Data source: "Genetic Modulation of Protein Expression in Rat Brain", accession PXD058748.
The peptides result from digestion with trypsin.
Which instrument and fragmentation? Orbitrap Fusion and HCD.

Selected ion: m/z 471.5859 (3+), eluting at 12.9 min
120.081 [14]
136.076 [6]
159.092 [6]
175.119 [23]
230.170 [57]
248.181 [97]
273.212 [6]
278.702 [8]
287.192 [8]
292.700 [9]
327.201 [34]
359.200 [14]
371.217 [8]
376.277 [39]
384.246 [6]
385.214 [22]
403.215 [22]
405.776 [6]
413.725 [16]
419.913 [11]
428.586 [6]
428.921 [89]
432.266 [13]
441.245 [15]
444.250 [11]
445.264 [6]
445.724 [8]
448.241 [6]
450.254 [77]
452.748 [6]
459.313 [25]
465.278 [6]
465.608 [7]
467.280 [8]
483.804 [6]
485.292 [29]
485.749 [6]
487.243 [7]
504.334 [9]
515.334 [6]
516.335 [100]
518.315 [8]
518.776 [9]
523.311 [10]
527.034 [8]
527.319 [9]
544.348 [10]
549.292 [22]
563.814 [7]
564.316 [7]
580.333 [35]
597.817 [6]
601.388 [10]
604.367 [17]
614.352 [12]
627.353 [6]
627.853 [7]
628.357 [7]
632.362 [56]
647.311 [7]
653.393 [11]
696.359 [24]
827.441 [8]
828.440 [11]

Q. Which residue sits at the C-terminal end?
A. K, lysine.

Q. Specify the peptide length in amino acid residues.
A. Length: 8 residues.

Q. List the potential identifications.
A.
  (tmt)-M(ox)ATFHGM(ox)K(tmt) (confidence 0.99)

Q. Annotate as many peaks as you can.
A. y1 = 376.277, y2 = 523.311, y3 = 580.333, y4^2+ = 359.200, y7^2+ = 518.776, b2 = 448.241, b3 = 549.292, b4 = 696.359, b6^2+ = 445.724, y2-CH4SO = 459.313, y3-CH4SO = 516.335, y4-CH4SO = 653.393, y4-CH4SO^2+ = 327.201, b2-CH4SO = 384.246, b3-CH4SO = 485.292, b4-CH4SO = 632.362, p-CH4SO^3+ = 450.254, imm(F) = 120.081, intact tag = 230.170

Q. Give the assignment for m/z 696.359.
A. Peak at m/z 696.359, assigned b4: the first 4 residues (MATF), charge 1+.

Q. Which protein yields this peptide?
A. Choline kinase alpha (Chka, Q01134), residues 228 to 235.